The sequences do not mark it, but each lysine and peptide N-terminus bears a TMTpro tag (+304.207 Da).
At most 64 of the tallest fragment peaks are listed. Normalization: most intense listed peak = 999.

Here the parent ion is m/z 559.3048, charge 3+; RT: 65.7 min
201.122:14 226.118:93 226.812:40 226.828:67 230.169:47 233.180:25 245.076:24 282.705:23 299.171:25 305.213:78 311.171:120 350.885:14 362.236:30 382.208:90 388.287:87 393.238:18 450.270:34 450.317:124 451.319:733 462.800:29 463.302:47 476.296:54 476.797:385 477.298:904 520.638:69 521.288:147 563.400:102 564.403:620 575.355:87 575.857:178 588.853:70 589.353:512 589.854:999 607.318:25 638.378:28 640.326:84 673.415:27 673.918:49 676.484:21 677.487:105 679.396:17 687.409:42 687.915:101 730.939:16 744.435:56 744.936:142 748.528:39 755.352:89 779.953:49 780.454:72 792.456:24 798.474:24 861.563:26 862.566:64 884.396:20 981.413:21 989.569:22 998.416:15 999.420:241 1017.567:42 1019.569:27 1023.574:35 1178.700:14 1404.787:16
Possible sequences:
1. GYDDEDILK, near certain
Matched intensity: 27%
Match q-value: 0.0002
Peak labels:
ion	m/z
y2++	282.705
tag ion	305.213
b1	362.236
y1	451.319
y2	564.403
b3	640.326
y3	677.487
b4	755.352
b5	884.396
b6-H2O	981.413
b6	999.420

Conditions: The sample was digested using trypsin. The measurements were made on Orbitrap Fusion Lumos.